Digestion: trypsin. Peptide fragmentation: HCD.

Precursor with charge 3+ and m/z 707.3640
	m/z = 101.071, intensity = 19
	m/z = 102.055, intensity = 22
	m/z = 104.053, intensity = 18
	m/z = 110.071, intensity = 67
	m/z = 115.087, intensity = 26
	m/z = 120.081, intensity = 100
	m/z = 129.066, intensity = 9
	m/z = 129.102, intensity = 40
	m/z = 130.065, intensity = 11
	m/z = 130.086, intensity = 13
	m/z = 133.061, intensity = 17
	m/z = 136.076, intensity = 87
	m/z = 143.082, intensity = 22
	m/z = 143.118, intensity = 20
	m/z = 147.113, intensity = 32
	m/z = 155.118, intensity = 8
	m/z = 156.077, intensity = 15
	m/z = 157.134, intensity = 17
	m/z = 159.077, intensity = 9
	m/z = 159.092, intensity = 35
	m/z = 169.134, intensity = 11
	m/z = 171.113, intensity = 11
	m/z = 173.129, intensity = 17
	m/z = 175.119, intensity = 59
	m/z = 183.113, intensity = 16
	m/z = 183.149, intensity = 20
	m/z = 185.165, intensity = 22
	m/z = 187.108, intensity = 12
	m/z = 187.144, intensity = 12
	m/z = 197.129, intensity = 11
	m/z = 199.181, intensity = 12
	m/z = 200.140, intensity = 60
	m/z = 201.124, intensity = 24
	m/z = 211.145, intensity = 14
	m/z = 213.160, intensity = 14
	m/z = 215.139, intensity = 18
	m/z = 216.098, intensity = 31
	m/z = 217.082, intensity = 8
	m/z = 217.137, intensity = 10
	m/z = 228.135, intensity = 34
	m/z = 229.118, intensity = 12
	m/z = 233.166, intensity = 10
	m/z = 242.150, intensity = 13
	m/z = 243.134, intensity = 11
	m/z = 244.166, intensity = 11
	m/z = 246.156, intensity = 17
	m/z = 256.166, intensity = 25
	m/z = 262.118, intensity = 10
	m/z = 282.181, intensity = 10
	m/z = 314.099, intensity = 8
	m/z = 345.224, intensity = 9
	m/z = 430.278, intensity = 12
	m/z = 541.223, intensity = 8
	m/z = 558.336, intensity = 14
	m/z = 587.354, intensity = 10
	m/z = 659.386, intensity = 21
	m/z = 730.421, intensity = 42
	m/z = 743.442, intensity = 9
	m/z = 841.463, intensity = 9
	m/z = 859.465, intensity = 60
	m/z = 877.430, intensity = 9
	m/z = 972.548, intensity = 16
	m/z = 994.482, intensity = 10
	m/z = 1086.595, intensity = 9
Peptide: NLDDTIFNTNIEATQAIAR
Estimated probability: 90%
Other possibilities: n/a
Chemical formula: C90H146N26O33
Calculated mass: 2119.0546 Da
Precursor mass error: +7.4 ppm
Explained intensity: 38%
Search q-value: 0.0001
Residues the ladder does not order: N1-L2, D3-T9, A16-I17
Explained peaks: imm Q (101.07); imm E (102.06); imm F (120.08); y1 (175.12); a2 (200.14); b2 (228.14); y2 (246.16); internal-AIA (256.17); y4 (430.28); b5-H2O (541.22); y5 (558.34); y6 (659.39); y7 (730.42); y8 (859.47); y9 (972.55); y10 (1086.60)